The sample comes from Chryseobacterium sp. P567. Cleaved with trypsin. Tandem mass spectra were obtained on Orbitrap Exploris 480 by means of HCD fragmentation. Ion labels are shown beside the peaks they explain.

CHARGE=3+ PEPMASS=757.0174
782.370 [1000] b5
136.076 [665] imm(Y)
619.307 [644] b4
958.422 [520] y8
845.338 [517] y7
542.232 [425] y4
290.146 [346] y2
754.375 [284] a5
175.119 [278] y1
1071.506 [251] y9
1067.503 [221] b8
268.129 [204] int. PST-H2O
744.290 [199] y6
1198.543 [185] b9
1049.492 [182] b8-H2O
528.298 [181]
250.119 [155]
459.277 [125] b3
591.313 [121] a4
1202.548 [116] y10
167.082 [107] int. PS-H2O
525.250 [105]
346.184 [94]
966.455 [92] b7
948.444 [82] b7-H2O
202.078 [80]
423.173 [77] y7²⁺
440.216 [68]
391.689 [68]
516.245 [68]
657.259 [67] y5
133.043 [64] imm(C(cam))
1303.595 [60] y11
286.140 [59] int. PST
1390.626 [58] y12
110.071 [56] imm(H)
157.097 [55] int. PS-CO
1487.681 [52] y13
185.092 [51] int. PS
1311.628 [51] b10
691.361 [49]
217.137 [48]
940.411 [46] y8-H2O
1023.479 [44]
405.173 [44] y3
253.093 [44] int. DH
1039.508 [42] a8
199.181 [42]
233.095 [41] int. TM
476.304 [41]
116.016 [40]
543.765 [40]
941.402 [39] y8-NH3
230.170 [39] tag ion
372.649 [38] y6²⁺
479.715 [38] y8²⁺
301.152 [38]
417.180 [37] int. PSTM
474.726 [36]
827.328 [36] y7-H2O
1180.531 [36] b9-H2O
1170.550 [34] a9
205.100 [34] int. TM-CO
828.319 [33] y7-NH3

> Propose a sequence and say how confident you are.
(+229.16)-AGTC(+57.02)YPSTMIITSDHDDR
P(correct): 0.99
Other possibilities: none close

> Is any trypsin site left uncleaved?
No missed cleavages.

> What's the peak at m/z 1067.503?
Peak m/z 1067.503 -> b8: the first 8 residues (AGTCYPST), charge 1+.

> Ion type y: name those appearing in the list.
y1, y2, y3, y4, y5, y6, y7, y8, y9, y10, y11, y12 and y13.

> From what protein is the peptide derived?
prolyl oligopeptidase (EU348_13480, A0A411DP54, Chryseobacterium indologenes), residues 622 to 639; number of other genes with the same peptide: 3.